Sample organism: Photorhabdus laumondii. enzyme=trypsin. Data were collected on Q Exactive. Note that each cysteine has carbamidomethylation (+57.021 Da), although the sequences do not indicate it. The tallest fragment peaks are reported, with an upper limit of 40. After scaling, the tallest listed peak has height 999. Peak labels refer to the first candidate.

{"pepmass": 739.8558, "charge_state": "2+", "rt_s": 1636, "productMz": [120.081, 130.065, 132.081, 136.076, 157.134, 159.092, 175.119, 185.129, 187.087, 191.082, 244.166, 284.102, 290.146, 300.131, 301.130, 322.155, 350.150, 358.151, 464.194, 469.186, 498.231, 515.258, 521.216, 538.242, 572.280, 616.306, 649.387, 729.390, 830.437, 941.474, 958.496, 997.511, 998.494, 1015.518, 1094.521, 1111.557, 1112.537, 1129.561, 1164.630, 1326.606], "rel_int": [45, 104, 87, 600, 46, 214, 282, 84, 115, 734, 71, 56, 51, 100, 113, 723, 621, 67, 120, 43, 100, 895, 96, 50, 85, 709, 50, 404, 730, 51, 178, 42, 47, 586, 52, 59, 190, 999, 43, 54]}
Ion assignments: 1129.561 y10 | 515.258 y4 | 830.437 y7 | 322.155 a2 | 616.306 y5 | 350.150 b2 | 136.076 imm Y | 1015.518 y9 | 729.390 y6 | 175.119 y1 | 159.092 imm W | 1112.537 y10-NH3 | 958.496 y8 | 464.194 b3 | 301.130 internal WN | 498.231 y4-NH3 | 300.131 internal NGQ | 521.216 b4 | 358.151 internal WNG | 1111.557 y10-H2O | 941.474 y8-NH3 | 290.146 y2 | 998.494 y9-NH3 | 997.511 y9-H2O
Plausible peptides:
* YWNGQTITPQDR, probability 99%
Molecular formula: C65H95N19O21 | Bonds covered: 9 of 11 | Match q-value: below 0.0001 | Protein match: YgiW/YdeI family stress tolerance OB fold protein (GPY51_03035, A0A6L9JID1) | Location: 103-114 | Measured neutral mass: 1477.697 Da | Order not fixed by the main ion series: Y1-W2, P9-Q10